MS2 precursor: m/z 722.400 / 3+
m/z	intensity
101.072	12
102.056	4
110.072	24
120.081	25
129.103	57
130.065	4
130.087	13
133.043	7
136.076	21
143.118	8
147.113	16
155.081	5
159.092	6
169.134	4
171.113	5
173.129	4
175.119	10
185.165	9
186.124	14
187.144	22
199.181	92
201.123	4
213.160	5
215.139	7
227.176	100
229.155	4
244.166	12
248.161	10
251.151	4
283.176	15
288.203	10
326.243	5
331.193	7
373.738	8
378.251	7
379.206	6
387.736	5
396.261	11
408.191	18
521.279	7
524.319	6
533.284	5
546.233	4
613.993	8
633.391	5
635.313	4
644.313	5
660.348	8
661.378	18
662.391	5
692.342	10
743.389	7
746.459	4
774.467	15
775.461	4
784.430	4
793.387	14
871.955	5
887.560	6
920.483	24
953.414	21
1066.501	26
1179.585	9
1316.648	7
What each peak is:
147.113: y1 +K
248.161: y2 +T
408.191: y3 +C[Carbamidomethyl]
521.279: y4 +L
635.313: y5 +N
692.342: y6 +G
793.387: y7 +T
953.414: y8 +C[Carbamidomethyl]
1066.501: y9 +L
1179.585: y10 +I
1316.648: y11 +H
871.955: y15 2+
920.483: y16 2+ +P
613.993: y16 3+
227.176: b2 +LL
326.243: b3 +V
129.103: y1-H2O
130.087: y1-NH3
199.181: a2
155.081: internal PG
185.165: internal LV-CO
186.124: internal GK
213.160: internal LV
251.151: internal HI
283.176: internal PGK
379.206: internal IQH
396.261: internal PGKI
524.319: internal PGKIQ
661.378: internal PGKIQH
101.072: imm Q
110.072: imm H
133.043: imm C(cam)
ID: LLVPGKIQHILC[Carbamidomethyl]TGNLC[Carbamidomethyl]TK, almost certain, 99%
Modified residues: carbamidomethylation on C12 and carbamidomethylation on C17; Molecular formula: C95H165N27O26S2; Cleavages seen: 14 of 18; Source protein: Vacuolar protein sorting-associated protein 29 (VPS29, Q9UBQ0); Protein positions: 25-43

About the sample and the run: In terms of species, the sample is from Homo sapiens. The sample: material: peripheral blood mononuclear cells; treatment: untreated control; extract: cytoplasmic proteins; method: LC-MS/MS, Q Exactive. The peptides result from digestion with trypsin. Fragmented by HCD.